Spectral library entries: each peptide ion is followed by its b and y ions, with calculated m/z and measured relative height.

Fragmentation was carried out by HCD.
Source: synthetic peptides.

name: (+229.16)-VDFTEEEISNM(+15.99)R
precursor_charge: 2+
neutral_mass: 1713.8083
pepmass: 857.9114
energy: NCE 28
mz: [175.119,322.154,329.239,436.197,444.266,523.229,591.334,636.313,692.382,765.356,821.424,894.399,950.467,1023.441,1079.509,1124.489,1192.594,1271.557,1279.625,1393.668,1540.704]
int: [230,30,440,20,999,60,150,140,130,90,230,80,200,40,350,50,180,150,80,50,20]
assignment: ["y1","y2","b1","y3","b2","y4","b3","y5","b4","y6","b5","y7","b6","y8","b7","y9","b8","y10","b9","b10","b11"]

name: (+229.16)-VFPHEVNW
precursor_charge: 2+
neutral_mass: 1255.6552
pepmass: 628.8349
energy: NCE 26
mz: [205.097,319.140,329.239,355.713,418.208,420.234,469.768,476.307,526.790,573.360,710.419,781.363,839.461,928.431,938.530]
int: [90,360,100,340,90,999,430,280,400,100,250,50,330,30,180]
assignment: ["y1","y2","b1","b4^2","y3","b5^2","b6^2","b2","b7^2","b3","b4","y6","b5","y7","b6"]

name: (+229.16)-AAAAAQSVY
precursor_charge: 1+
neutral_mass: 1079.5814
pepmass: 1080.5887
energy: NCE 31
mz: [182.081,301.207,372.244,443.282,514.319,585.356,713.414,800.446,899.515]
int: [10,210,370,679,999,859,829,799,300]
assignment: ["y1","b1","b2","b3","b4","b5","b6","b7","b8"]

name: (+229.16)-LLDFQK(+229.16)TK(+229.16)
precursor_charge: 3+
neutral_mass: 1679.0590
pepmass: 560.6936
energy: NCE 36
mz: [343.254,376.276,417.794,456.338,477.323,481.824,555.358,571.365,602.379,612.871,652.903,669.413,718.434,834.581,846.492]
int: [250,136,68,91,159,68,999,590,68,182,45,431,45,45,45]
assignment: ["b1","y1","y3^2","b2","y2","y4^2","y5^2","b3","b6^2","y6^2","b7^2","y7^2","b4","y3","b5"]

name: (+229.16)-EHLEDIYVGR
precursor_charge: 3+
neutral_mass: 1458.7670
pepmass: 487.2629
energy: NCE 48
mz: [175.119,232.140,248.639,305.182,359.213,369.703,427.216,494.272,496.272,607.356,609.356,722.383,738.398,851.426,853.425]
int: [230,120,140,30,999,30,50,200,749,130,40,50,20,20,40]
assignment: ["y1","y2","b2^2","b3^2","b1","b4^2","b5^2","y4","b2","y5","b3","y6","b4","y7","b5"]

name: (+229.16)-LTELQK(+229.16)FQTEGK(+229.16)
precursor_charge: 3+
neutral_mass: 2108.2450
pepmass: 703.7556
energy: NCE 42
mz: [343.254,376.276,433.297,444.302,562.340,573.345,586.376,648.390,659.910,663.387,686.429,712.419,723.940,768.961,791.446,814.487,833.482,838.985,884.006,938.514,1171.745,1295.772]
int: [949,340,999,430,380,979,260,100,120,490,330,60,120,100,240,340,60,40,120,310,20,30]
assignment: ["b1","y1","y2","b2","y3","b3","b6^2","y7^2","b7^2","y4","b4","y8^2","b8^2","y9^2","y5","b5","y10^2","b10^2","y11^2","y6","b6","y7"]

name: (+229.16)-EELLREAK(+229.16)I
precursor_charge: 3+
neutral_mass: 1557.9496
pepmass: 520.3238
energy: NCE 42
mz: [132.102,359.213,423.274,435.766,479.816,488.255,489.360,500.287,535.806,536.358,560.397,600.879,601.339,689.440,714.424,1070.604]
int: [60,270,60,230,120,999,390,70,30,220,400,220,989,450,300,50]
assignment: ["y1","b1","y5^2","b5^2","y6^2","b2","y2","b6^2","b7^2","y7^2","y3","y8^2","b3","y4","b4","b7"]

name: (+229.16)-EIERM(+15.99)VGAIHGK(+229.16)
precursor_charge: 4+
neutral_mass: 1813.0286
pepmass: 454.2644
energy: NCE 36
mz: [285.682,342.224,359.213,376.276,379.224,406.253,433.297,452.742,455.787,472.297,530.787,566.305,570.356,601.339,622.847,1131.603]
int: [430,10,50,100,50,40,999,10,20,50,60,220,170,50,90,30]
assignment: ["y3^2","y4^2","b1","y1","b4^2","y6^2","y2","b5^2","y7^2","b2","b7^2","b8^2","y3","b3","b9^2","b8"]

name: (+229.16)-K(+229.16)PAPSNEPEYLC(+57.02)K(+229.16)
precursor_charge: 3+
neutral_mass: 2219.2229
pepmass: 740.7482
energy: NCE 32
mz: [268.657,294.218,325.199,342.744,376.276,378.263,406.731,426.789,470.305,519.778,527.326,536.306,587.428,591.848,640.374,649.390,704.895,733.363,755.518,786.427,812.454,817.408,842.969,922.984,939.603,941.496,1038.549,1053.646,1167.592,1182.688,1281.635,1368.667,1408.784,1465.719,1633.809]
int: [10,110,20,10,160,220,20,20,100,280,280,490,320,999,150,310,430,80,130,260,290,50,110,20,30,110,589,60,40,180,20,20,20,50,50]
assignment: ["y2^2","b1^2","y3^2","b2^2","y1","b3^2","y4^2","b4^2","b5^2","y6^2","b6^2","y2","b1","b7^2","b8^2","y3","b9^2","y10^2","b3","b10^2","y4","y12^2","b11^2","b12^2","b5","y5","y6","b6","y7","b7","y8","y9","b9","y10","y12"]

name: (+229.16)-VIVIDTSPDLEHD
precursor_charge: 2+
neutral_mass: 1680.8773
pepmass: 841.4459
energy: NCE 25
mz: [271.104,329.239,400.146,442.323,513.230,541.391,654.475,725.310,769.502,774.927,870.550,913.390,957.582,1028.417,1141.501,1169.661,1240.569,1282.746,1353.653,1411.788]
int: [959,230,260,200,230,190,190,300,500,999,110,320,460,70,110,220,80,190,130,619]
assignment: ["y2","b1","y3","b2","y4","b3","b4","y6","b5","b12^2","b6","y8","b7","y9","y10","b9","y11","b10","y12","b11"]